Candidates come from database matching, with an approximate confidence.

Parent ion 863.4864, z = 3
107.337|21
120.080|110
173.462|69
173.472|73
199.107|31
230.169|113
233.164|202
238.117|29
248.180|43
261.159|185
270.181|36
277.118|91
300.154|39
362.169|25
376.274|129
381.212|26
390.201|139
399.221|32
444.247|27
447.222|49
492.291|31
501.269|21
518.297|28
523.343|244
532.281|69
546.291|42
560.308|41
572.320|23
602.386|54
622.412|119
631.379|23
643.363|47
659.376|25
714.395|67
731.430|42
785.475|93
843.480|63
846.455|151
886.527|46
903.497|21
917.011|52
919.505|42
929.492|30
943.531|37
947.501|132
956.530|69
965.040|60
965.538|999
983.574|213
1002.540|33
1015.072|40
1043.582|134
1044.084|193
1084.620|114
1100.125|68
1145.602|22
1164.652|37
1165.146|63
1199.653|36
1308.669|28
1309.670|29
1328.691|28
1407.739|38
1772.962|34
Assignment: LFELGVPFK[+229.1629]EDTPTYVFK[+229.1629] [0.99]
Elemental formula: C120[13C]8H192N22[15N]2O32; Calculated monoisotopic mass: 2587.4344 Da; Error: +1.2 ppm; Intensity explained: 82%; Cleavages seen: 16 of 17; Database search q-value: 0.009; Source protein: Peroxidase (CTHT_0054130, G0SBM7); Residues: 334-351; Organism: Chaetomium thermophilum; Residues the ladder does not order: L1-F2
Peak annotations:
imm. F 120.08
int. TP 199.11
cleaved tag 230.17
a2 233.16
b2 261.16
int. LGV 270.18
int. FE 277.12
int. ELG 300.15
int. PTY 362.17
y1 376.27
b3 390.20
int. ELGV 399.22
int. FELG 447.22
y6²⁺ 492.29
y2 523.34
b5 560.31
int. PFK[+229.1629] 602.39
y3 622.41
a6 631.38
b6 659.38
int. PFK[+229.1629]E 731.43
y4 785.48
y10²⁺ 843.48
int. PFK[+229.1629]ED 846.46
y5 886.53
b8 903.50
y11²⁺ 917.01
int. PFK[+229.1629]EDT 947.50
y12-H2O²⁺ 956.53
y12²⁺ 965.54
y6 983.57
y13²⁺ 1015.07
y14²⁺ 1043.58
y14²⁺ M+1 1044.08
y7 1084.62
y15²⁺ 1100.13
y16²⁺ 1164.65
y16²⁺ M+1 1165.15
y8 1199.65
y9 1328.69

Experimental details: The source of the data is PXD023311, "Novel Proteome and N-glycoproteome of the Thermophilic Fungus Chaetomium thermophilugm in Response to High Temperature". Origin (species): Thermochaetoides thermophila. Sample details: strain: CGMCC 3.17990; material: mycelium; medium: CCM medium; time: 3 days growth; temperature: 30, 50 and 55 °C mixed in one TMT set; fraction: 11. Cleaved with trypsin. MS/MS on Q Exactive Plus, fragmentation by HCD.